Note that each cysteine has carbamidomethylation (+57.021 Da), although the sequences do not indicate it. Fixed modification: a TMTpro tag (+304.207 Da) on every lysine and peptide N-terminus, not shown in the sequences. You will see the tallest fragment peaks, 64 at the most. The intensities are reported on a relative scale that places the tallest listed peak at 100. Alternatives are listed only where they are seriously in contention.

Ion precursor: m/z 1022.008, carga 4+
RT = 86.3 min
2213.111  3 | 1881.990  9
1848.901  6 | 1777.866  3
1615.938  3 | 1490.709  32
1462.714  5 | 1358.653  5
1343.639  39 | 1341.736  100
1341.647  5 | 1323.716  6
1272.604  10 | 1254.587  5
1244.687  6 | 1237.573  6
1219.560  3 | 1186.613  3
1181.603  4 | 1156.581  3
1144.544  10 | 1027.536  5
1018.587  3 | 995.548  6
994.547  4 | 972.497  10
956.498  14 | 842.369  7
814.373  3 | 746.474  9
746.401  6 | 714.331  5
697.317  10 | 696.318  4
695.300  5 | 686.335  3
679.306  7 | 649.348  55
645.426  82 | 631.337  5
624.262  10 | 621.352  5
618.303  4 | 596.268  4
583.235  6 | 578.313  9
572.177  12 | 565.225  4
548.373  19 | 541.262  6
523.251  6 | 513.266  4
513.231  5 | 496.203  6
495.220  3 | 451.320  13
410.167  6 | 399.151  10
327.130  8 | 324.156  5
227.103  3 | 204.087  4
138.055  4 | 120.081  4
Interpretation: EGSAPPEGDQAFPEGDTTLPGGDTLPPEGNTTPPK
Posterior probability: 99%
Molecular formula: C165[13C]14H276N40[15N]4O64 | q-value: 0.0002
Fragment ions:
120.081	immonium F
227.103	internal PE
324.156	internal PPE
327.130	internal PGGD
399.151	internal PEGD
451.320	y1
495.220	internal PPEGN
496.203	internal PPEGD
541.262	internal PGGDTL
548.373	y2
578.313	b3
596.268	internal PPEGNT
621.352	a4
624.262	internal PPEGDQ
631.337	b4-18
645.426	y3
649.348	b4
746.401	b5
746.474	y4
972.497	b7
1018.587	y7
1144.544	b9
1244.687	y9
1254.587	b10-18
1272.604	b10
1323.716	y10-18
1341.736	y10
1343.639	b11
1462.714	a12
1490.709	b12
1881.990	y16

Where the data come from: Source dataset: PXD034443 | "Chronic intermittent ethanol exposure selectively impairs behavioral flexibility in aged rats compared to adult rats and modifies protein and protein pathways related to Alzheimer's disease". Taxonomy: Rattus norvegicus. Recorded for this sample: material: hippocampus; time: young adult (8 weeks old at start); tmt mix: ethanol gavage and water gavage rats; fraction: 7. Proteolysis: trypsin. The experiment used Q Exactive HF as its mass spectrometer.